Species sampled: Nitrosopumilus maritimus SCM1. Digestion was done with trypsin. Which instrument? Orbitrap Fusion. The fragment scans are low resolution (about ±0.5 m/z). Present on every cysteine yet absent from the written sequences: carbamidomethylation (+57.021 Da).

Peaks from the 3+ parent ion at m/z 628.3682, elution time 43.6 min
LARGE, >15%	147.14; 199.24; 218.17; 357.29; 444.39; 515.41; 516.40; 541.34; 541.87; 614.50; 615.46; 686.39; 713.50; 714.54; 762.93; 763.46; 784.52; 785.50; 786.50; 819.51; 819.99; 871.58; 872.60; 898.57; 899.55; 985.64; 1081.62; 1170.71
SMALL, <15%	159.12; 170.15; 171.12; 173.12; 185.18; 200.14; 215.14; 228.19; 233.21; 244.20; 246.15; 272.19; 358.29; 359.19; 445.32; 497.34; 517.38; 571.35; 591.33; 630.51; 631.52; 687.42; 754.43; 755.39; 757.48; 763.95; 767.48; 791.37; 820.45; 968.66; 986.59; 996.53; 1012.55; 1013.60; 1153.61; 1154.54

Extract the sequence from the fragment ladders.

For the precursor at m/z 628.3682 in charge state 3+, the neutral mass is 1882.083 Da.

y series, C-terminal residue first, counted from water plus a proton (19.018):
y1 147.14: +128.12 = K/Q
y3 357.29: +210.15 = a mass that would fit L/I + P
y4 444.39: +87.10 = S
y5 515.41: +71.02 = A
y6 614.50: +99.09 = V
y7 713.50: +99.00 = V
y8 784.52: +71.02 = A
y9 871.58: +87.06 = S
y10 985.64: +114.06 = N
Gap between the last y ion and the whole peptide (MH+): 897.45 = a stretch of undetermined residues

b series from the N-terminal end, starting value H+ (1.007):
b? 571.35: +570.34 = a stretch of undetermined residues
b? 686.39: +115.04 = D
b? 785.50: +99.11 = V
b? 898.57: +113.07 = L/I
b? 1012.55: +113.98 = N
b? 1170.71: +158.16 = a mass that would fit A + S, or G + T

Partial sequence: <gap 570.34>DVLNSAVVAS<gap 210.15>(K/Q). L stands for leucine or isoleucine, which have the same mass.

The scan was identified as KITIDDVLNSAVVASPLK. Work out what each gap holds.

570.34 Da is KITID, whose residues add up to 570.338.
210.15 Da is PL, whose residues add up to 210.137.
The whole peptide comes to 1882.078 Da, against 1882.083 measured.

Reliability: very high, 99%
Interpreted peaks:
147.14,y1
357.29,y3
358.29,y3 M+1
444.39,y4
445.32,y4 M+1
497.34,y5-H2O
515.41,y5
516.40,y5 M+1
571.35,b5
614.50,y6
615.46,y6 M+1
686.39,b6
687.42,b6 M+1
713.50,y7
757.48,a7
767.48,b7-H2O or y8-NH3
784.52,y8
785.50,b7
786.50,b7 M+1
871.58,y9
872.60,y9 M+1
898.57,b8
899.55,b8 M+1
985.64,y10
986.59,y10 M+1
1012.55,b9
1081.62,b10-H2O or y11-NH3
1170.71,b11